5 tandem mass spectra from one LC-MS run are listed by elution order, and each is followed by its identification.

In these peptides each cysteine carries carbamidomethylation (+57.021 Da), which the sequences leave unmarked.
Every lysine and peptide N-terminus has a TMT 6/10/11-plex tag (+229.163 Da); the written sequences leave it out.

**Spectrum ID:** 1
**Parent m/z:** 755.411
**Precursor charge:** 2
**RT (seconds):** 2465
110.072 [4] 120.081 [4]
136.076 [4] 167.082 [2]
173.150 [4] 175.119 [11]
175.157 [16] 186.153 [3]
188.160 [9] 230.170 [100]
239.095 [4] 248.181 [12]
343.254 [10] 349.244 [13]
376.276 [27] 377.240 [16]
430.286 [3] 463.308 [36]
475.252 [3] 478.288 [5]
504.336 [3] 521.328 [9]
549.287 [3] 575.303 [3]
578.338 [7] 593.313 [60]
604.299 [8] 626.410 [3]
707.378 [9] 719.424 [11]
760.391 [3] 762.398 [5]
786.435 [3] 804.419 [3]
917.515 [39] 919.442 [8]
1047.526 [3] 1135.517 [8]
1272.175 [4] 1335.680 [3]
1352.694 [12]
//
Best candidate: FTDPLEDSK (very high, 99%)
From protein: Epoxide hydrolase (ephx5, A0A8M9QAE5) | Organism: Danio rerio | Order not fixed by the main ion series: P4-L5
Annotated peaks:
* 120.081 = immonium F
* 230.170 = intact tag
* 349.244 = a1
* 376.276 = y1
* 377.240 = b1
* 463.308 = y2
* 478.288 = b2
* 575.303 = b3-H2O
* 578.338 = y3
* 593.313 = b3
* 707.378 = y4
* 917.515 = y6
* 1047.526 = b7

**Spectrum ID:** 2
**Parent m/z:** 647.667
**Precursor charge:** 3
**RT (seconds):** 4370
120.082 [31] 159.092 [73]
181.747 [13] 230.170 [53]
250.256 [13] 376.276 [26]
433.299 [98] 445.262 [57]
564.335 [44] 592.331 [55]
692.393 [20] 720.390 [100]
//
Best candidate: SQFQWMEDNLGK (high, 90%)
From protein: Major histocompatibility complex class I UBA precursor (mhc1uba, Q31365) | Organism: Danio rerio | Order not fixed by the main ion series: S1-Q2, W5-L10
Annotated peaks:
* 120.082 = immonium F
* 159.092 = immonium W
* 230.170 = intact tag
* 376.276 = y1
* 433.299 = y2
* 445.262 = b2
* 564.335 = a3
* 592.331 = b3
* 692.393 = a4
* 720.390 = b4

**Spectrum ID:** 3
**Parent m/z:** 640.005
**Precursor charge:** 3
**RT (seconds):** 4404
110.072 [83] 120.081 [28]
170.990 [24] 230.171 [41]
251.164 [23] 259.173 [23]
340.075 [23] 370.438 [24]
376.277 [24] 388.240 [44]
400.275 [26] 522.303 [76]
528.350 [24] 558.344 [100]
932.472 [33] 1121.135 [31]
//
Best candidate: SALGVCDLDVHSLFR (high, 90%)
From protein: Lysophosphatidylcholine acyltransferase 2 (lpcat2, Q502J0) | Organism: Danio rerio | Order not fixed by the main ion series: S1-A2, L3-G4, V5-D7, L8-H11, S12-R15
Annotated peaks:
* 110.072 = immonium H
* 120.081 = immonium F
* 230.171 = intact tag
* 388.240 = b2
* 522.303 = y4
* 558.344 = b4
* 932.472 = b7

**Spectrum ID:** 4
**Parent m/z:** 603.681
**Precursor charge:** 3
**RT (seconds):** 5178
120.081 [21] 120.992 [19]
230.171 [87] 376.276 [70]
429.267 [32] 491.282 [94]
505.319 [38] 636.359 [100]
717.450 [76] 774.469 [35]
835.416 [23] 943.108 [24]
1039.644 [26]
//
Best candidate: FNILGTNAIMEK (very high, 99%)
Order not fixed by the main ion series: F1-N2, T6-I9
Annotated peaks:
* 120.081 = immonium F
* 230.171 = intact tag
* 376.276 = y1
* 491.282 = b2
* 505.319 = y2
* 636.359 = y3
* 717.450 = b4
* 774.469 = b5

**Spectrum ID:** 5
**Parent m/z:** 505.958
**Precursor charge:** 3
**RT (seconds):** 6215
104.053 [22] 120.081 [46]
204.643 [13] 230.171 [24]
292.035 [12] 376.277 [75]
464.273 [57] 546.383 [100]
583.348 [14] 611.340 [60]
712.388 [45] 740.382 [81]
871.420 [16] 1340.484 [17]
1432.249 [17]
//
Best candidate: SFFEMVGLK (very high, 99%)
From protein: Parvalbumin 6 isoform X1 (pvalb6, A0AC58IIH2) | Organism: Danio rerio | Order not fixed by the main ion series: S1-F2, G7-L8
Annotated peaks:
* 104.053 = immonium M
* 120.081 = immonium F
* 230.171 = intact tag
* 376.277 = y1
* 464.273 = b2
* 546.383 = y3
* 583.348 = a3
* 611.340 = b3
* 712.388 = a4
* 740.382 = b4
* 871.420 = b5

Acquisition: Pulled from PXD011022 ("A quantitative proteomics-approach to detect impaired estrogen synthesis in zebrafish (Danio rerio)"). Taxonomy: Danio rerio. Zebrafish were exposed for 21 days to the aromatase inhibitor fadrozole at 0, 0.1, 1 and 10 µg/L in a fish short-term reproduction assay to link aromatase inhibition with reproductive effects. Liver and gonad proteomes of each sex were quantified by TMT-6plex, with the dose groups and replicates pooled into one multiplexed run per tissue. Tissue homogenized in urea/thiourea/CHAPS/TEAB; TCEP reduction, iodoacetamide alkylation, overnight trypsin digestion; TMT-6plex labelling and pooling; nanoLC gradient 5–95% acetonitrile, data-dependent acquisition on Q Exactive. Sample details: material: testis; time: 21 days exposure. The proteins were cleaved with trypsin. Which instrument? Q Exactive.